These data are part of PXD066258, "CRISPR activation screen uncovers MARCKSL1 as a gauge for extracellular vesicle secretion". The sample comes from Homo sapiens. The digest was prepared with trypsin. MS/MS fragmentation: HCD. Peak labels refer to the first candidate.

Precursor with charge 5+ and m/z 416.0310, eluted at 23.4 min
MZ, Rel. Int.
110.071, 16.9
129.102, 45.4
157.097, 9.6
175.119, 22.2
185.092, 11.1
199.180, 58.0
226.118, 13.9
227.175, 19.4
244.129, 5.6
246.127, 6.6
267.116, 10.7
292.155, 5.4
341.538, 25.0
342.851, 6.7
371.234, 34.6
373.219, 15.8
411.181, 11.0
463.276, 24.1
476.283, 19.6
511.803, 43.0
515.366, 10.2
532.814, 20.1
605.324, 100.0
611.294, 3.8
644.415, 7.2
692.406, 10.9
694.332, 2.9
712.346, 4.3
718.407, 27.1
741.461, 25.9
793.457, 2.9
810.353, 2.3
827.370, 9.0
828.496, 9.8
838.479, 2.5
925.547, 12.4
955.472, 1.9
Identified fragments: {"110.071": "H immonium", "157.097": "internal-PS-28", "175.119": "y1", "185.092": "internal-PS", "244.129": "internal-DK", "246.127": "a2", "341.538": "y9(3+)", "371.234": "y6(2+)", "411.181": "b3", "463.276": "y8(2+)", "511.803": "y9(2+)", "515.366": "y4", "611.294": "b5", "644.415": "y5", "694.332": "b6-18", "712.346": "b6", "741.461": "y6", "827.370": "b7", "828.496": "y7", "925.547": "y8", "955.472": "b8"}
Proposed peptide: C[Carbamidomethyl]LHSLTDKVPPSPELVKR (secure)
Theoretical neutral mass: 2075.1197 Da | Precursor error: -0.5 ppm | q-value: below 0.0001 | From protein: Symplekin (SYMPK, Q92797) | Protein positions: 859-876 | Organism: Homo sapiens | Neutral mass: 2075.119 Da